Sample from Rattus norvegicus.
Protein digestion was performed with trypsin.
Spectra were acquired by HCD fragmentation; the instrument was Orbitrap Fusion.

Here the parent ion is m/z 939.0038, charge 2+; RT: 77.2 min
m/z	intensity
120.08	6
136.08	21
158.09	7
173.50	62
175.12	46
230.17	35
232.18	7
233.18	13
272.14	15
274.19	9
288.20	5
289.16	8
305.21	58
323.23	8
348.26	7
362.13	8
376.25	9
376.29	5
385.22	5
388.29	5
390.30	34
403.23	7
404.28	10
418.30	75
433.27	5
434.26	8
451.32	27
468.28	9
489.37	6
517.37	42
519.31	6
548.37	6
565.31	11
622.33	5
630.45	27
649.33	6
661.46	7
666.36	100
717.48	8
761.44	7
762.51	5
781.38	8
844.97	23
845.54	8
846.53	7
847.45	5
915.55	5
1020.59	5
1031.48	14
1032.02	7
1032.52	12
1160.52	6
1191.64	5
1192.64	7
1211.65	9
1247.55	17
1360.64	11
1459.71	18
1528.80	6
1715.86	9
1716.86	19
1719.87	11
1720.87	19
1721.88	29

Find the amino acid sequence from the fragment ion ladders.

From precursor m/z 939.0038 and charge 2+, the neutral mass comes to 1875.993 Da.

The y-ion series, read from the C-terminus, with a start of 19.018 (water plus a proton):
y1 175.12: +156.10 = R
y2 289.16: +114.04 = N
y4 565.31: +276.15 = possibly L/I + Y (order not shown)
y5 666.36: +101.05 = T
y6 781.38: +115.02 = D
y8 1031.48: +250.10 = possibly S + Y (order not shown)
y9 1160.52: +129.04 = E
y10 1247.55: +87.03 = S
y11 1360.64: +113.09 = L/I
y12 1459.71: +99.07 = V
The last y ion falls 417.29 short of MH+, which corresponds to L/I with the terminal +304.21

The b series goes from the N-terminus, and its starting value is a proton (1.007):
b1 418.30: +417.29 = L/I with the terminal +304.21
b2 517.37: +99.07 = V
b3 630.45: +113.08 = L/I
b4 717.48: +87.03 = S
b5 846.53: +129.05 = E
b(n) 1211.65: +365.12 = a gap (residues unknown)

Partial sequence: (tmtpro)-LVLSE[250.10 Da]DT[276.15 Da]NR. Mass does not tell L from I, so L stands for either.

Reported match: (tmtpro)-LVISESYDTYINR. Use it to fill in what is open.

250.10 Da is SY, whose residues add up to 250.095.
276.15 Da is YI, whose residues add up to 276.147.
Its calculated mass is 1875.990 Da, and the precursor gives 1875.993.

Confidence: almost certain
Assigned peaks:
ion	m/z
y1	175.12
y2	289.16
y4	565.31
y5	666.36
y6	781.38
y8	1031.48
y9	1160.52
y10	1247.55
y11	1360.64
y12	1459.71
b1	418.30
b2	517.37
b3	630.45
b4	717.48
b5	846.53
b8	1211.65
y1-NH3	158.09
y2-NH3	272.14
y3-NH3	385.22
y5-NH3	649.33
b6-H2O	915.55
a1	390.30
a2	489.37
imm Y	136.08
whole tag	305.21